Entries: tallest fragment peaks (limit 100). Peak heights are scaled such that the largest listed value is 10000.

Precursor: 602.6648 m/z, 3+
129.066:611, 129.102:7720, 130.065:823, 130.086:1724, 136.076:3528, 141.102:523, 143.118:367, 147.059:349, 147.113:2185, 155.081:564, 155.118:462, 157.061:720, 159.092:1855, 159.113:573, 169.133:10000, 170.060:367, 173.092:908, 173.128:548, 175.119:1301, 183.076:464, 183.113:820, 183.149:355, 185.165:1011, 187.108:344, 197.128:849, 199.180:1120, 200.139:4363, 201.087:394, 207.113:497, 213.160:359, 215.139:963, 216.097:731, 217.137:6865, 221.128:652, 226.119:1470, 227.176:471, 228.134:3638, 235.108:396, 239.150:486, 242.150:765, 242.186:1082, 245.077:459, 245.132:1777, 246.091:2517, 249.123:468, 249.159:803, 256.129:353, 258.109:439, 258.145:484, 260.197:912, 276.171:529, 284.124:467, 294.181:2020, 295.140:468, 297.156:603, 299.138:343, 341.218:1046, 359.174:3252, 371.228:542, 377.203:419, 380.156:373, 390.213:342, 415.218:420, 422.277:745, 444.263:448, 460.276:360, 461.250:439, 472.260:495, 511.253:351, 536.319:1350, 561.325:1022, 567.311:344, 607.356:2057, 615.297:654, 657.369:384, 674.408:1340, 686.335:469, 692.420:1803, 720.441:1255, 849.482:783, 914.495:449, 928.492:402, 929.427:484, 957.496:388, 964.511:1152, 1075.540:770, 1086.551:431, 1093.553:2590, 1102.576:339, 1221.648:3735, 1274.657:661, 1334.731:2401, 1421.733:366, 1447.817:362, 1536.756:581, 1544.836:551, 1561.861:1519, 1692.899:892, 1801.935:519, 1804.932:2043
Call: LMNIIKEDELANKFK - firm, 99%
Chemical formula: C81H136N20O24S; Mass error: -1.7 ppm; Backbone bonds with an ion: 14 of 14; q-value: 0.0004; Species: Plasmodium falciparum; Residues whose order the peaks leave open: none
Fragment annotation:
147.113	y1
294.181	y2
422.277	y3
536.319	y4
607.356	y5
720.441	y6
849.482	y7
964.511	y8
1093.553	y9
1221.648	y10
1334.731	y11
1447.817	y12
1561.861	y13
1692.899	y14
245.132	b2
359.174	b3
472.260	b4
1086.551	b9
129.102	y1-H2O
130.086	y1-NH3
276.171	y2-H2O
1075.540	y9-H2O
1544.836	y13-NH3
217.137	a2
444.263	a4
341.218	NII internal
371.228	IKE internal
390.213	NKF internal
461.250	ANKF internal

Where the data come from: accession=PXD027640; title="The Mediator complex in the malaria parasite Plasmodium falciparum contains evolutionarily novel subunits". The sample was taken from Plasmodium falciparum 3D7. Conditions of this sample: strain: 3D7; genotype: PfMed31 HA-tagged; treatment: bait: PfMed31-HA. Digestion protease: trypsin. Measured on Q Exactive.